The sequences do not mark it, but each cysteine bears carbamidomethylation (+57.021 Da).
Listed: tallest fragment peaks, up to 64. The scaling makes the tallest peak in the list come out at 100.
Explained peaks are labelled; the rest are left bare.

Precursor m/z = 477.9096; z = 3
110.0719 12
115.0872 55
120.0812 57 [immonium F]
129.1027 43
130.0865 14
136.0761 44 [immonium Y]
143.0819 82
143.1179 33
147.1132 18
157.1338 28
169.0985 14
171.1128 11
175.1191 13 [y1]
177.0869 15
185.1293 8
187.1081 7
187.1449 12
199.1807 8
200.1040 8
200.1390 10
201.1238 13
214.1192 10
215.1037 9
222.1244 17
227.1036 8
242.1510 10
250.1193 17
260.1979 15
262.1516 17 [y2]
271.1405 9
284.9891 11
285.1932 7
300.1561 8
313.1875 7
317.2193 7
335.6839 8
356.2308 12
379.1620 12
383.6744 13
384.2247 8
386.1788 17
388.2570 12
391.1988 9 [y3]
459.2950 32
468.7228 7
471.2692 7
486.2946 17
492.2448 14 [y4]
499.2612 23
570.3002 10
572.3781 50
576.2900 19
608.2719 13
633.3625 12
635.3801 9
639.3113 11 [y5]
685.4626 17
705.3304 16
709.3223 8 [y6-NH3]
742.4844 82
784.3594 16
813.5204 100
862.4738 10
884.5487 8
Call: KVDLSYSFTESR
Certainty: 0.90
Mods: none
Formula: C63H98N16O22
Theoretical neutral mass: 1430.7042 Da
Mass error: +2.0 ppm
Explained intensity: 14%
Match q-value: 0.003

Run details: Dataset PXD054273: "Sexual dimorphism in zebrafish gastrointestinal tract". Material from Danio rerio was analysed. Sample conditions: material: gastrointestinal tract. Digestion: trypsin. Setup: Q Exactive HF, HCD.